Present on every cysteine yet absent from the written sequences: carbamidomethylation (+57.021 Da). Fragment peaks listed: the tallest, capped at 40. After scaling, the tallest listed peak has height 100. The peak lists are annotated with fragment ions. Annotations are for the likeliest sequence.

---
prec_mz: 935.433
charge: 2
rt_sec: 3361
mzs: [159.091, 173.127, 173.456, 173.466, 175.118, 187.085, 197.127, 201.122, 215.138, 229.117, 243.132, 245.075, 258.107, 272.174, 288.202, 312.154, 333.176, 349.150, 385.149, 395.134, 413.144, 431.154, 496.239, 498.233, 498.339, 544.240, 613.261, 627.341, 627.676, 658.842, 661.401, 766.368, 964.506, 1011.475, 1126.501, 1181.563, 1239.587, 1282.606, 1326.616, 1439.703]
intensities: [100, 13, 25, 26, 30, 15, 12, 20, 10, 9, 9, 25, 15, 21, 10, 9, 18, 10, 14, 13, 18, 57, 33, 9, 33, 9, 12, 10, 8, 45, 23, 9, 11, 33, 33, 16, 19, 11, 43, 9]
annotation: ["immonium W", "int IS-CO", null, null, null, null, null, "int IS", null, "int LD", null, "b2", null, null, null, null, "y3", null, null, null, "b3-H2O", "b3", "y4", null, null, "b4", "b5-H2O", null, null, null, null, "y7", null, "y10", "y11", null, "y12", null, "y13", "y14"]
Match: EDWISLDGSTGNVYGEK (99%)
Mods: none | Molecular formula: C81H120N20O31 | Calculated mass: 1868.8428 Da | Cleavages seen: 9 of 16

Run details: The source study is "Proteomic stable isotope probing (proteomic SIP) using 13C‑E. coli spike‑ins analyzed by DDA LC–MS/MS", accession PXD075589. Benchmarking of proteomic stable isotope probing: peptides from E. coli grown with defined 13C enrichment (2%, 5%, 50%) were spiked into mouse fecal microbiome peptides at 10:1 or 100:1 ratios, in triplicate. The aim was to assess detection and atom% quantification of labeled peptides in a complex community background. The sample: organism: mouse gut microbiome with Escherichia coli spike-in; material: feces peptides spiked with E. coli peptides; treatment: 13C-labeled E. coli peptide spike-in; dose: 50 atom% 13C. The protein sample was treated with trypsin for digestion. These are HCD spectra acquired on Orbitrap Fusion.